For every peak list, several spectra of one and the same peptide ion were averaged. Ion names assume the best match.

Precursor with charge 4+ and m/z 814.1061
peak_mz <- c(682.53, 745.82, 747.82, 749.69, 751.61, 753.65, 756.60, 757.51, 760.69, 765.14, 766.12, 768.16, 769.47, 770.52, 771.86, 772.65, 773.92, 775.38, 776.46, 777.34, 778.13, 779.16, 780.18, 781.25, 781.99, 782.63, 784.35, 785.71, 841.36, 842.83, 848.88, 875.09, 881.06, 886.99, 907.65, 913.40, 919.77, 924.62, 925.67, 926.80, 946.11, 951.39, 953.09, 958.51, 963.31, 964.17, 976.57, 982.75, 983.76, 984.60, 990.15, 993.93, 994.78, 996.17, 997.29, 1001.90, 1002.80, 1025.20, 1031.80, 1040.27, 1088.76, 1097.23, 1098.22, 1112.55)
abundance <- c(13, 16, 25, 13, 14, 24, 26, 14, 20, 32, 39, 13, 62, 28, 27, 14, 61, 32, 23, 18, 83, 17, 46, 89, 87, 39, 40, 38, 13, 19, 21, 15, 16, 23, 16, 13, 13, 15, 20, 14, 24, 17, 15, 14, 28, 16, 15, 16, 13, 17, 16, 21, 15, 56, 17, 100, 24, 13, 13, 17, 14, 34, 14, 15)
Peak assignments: 769.47: y6, 770.52: y6 iso1, 946.11: b16 2+, 1040.27: y17 2+, 1097.23: y18 2+, 1112.55: y9
Call: NHDNDDNVHNNNNYPINHDDLHNNEKK - confident, 99%
Chemical formula: C132H193N47O51 | Calculated monoisotopic mass: 3252.3954 Da | Explained intensity: 11%

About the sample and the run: The sample was prepared from Plasmodium falciparum. Fragment ions were generated by CID. Fragment m/z values are accurate only to about 0.5.